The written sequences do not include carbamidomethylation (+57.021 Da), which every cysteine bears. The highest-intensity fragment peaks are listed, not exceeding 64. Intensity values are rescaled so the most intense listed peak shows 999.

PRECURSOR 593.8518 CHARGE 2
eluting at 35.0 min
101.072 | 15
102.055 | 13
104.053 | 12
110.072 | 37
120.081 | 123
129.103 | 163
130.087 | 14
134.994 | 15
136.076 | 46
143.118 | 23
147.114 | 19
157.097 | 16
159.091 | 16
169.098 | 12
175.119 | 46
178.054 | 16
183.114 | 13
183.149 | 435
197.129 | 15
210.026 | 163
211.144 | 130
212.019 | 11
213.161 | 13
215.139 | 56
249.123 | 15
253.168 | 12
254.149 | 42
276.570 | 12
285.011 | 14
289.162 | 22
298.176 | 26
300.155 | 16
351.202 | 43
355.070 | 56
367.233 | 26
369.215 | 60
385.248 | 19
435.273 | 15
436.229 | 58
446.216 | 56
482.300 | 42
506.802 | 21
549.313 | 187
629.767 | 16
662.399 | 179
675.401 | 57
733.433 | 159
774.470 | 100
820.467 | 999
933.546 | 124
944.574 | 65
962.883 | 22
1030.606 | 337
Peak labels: 175.119 y1 +R, 289.162 y3 +GG, 436.229 y4 +F, 549.313 y5 +I, 662.399 y6 +I, 733.433 y7 +A, 820.467 y8 +S, 933.546 y9 +I, 1030.606 y10 +P, 157.097 b2 +GV, 254.149 b3 +P, 367.233 b4 +I, 506.802 y10-H2O^2, 129.103 a2, 183.149 int PI-CO, 197.129 int VP, 211.144 int PI, 298.176 int PIS, 369.215 int PISA, 482.300 int PISAI, 120.081 immonium F
Assignment: GVPISAIIFGGR 50% or GVPISAILFGGR 50%
The I/L forms fit the peaks equally well.
Observed mass: 1185.689 Da

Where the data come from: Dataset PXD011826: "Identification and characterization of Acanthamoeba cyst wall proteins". The sample was taken from Acanthamoeba castellanii str. Neff. Cysts bead-beaten, cyst walls purified on Percoll gradient and membrane filtration, reduced, alkylated, trypsin or chymotrypsin digestion; C18 nanoUPLC, 2-40% ACN gradient 40 or 90 min, Q Exactive or Q Exactive HF, data-dependent. The sample: strain: Neff; material: purified mature cyst walls. Protein cleavage by trypsin.